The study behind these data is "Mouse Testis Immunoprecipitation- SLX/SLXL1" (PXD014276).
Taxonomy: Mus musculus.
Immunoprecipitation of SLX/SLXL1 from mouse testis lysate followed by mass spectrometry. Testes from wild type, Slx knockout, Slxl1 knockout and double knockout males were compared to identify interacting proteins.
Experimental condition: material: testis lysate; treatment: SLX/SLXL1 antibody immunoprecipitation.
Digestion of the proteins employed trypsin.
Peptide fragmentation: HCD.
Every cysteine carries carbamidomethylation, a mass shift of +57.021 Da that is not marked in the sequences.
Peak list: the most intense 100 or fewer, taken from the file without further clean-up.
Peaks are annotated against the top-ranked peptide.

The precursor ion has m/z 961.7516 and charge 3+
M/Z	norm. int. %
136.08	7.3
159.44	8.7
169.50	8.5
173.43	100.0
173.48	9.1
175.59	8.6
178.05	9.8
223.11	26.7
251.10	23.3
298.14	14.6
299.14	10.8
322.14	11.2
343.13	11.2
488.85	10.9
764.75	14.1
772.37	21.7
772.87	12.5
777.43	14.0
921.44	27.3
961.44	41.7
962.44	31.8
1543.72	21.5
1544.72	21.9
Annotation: 1543.72 y13, 772.37 y13++, 251.10 b2, 322.14 b3, 223.11 a2, 298.14 int PAE, 136.08 immonium Y, 1544.72 y13 13C
Possible sequences:
  SYASSSTDEDPAEPEDLEHFEETVAK - 60%
Neutral mass: 2882.233 Da